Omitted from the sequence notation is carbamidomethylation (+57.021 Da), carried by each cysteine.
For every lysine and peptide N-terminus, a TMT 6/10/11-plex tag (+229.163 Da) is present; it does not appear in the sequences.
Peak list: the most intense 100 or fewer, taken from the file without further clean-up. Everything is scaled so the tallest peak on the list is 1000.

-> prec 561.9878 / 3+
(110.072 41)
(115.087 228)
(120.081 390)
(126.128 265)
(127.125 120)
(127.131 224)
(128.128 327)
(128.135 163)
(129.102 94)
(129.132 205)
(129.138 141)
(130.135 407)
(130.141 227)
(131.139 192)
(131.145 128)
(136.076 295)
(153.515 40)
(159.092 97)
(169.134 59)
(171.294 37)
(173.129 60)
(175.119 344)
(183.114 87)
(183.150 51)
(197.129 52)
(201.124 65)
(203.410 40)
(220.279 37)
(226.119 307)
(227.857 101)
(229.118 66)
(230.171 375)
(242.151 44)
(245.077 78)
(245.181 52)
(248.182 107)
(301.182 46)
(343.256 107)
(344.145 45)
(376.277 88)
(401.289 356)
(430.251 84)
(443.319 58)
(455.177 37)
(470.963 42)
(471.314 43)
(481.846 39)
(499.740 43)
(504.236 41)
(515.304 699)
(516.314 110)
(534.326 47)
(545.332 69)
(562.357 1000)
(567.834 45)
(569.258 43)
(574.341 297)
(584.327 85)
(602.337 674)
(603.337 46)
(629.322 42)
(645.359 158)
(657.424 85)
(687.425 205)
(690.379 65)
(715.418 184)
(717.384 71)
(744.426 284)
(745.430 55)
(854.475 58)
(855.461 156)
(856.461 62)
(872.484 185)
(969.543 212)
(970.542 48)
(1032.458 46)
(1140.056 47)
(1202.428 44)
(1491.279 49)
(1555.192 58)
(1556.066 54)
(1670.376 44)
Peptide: LGDSIPQVEDLLR
Match probability: 99%
Modified residues: only the fixed ones
Molecular formula: C71[13C]4H127N18[15N]O24
Intensity explained: 66%
Cleavages seen: 10 of 12
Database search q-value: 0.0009
Measured neutral mass: 1682.942 Da
Residues the ladder does not order: G2-D3
Explained peaks:
b3: 515.304
b4: 602.337
reporter ion: 130.135
cleaved tag: 230.171
y3: 401.289
y1: 175.119
reporter ion: 128.128
int. PQ: 226.119
a4: 574.341
y6: 744.426
reporter ion: 126.128
reporter ion: 130.141
reporter ion: 127.131
y8: 969.543
a5: 687.425
reporter ion: 129.132
reporter ion: 131.139
y7: 872.484
b5: 715.418
reporter ion: 128.135
y5: 645.359
y7-NH3: 855.461
reporter ion: 129.138
reporter ion: 131.145
reporter ion: 127.125
y4: 516.314
b1: 343.256
int. SI-H2O: 183.114
b4-H2O: 584.327
int. ED: 245.077
int. VE: 229.118
int. SI: 201.124
y7-NH3 M+1: 856.461
int. SI-CO: 173.129
y7-H2O: 854.475
y6 M+1: 745.430
y8 M+1: 970.542
b4 M+1: 603.337
int. VED: 344.145
int. PQVED: 569.258

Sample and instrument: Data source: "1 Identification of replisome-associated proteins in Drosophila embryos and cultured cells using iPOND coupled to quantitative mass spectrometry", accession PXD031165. The analysed material came from Drosophila melanogaster. Conditions of this sample: extract: iPOND streptavidin pull-down of EdU-labelled nascent chromatin; multiplexed conditions: EdU pulse and thymidine chase replicates. Protein cleavage by trypsin. The technique used to fragment the peptides was HCD.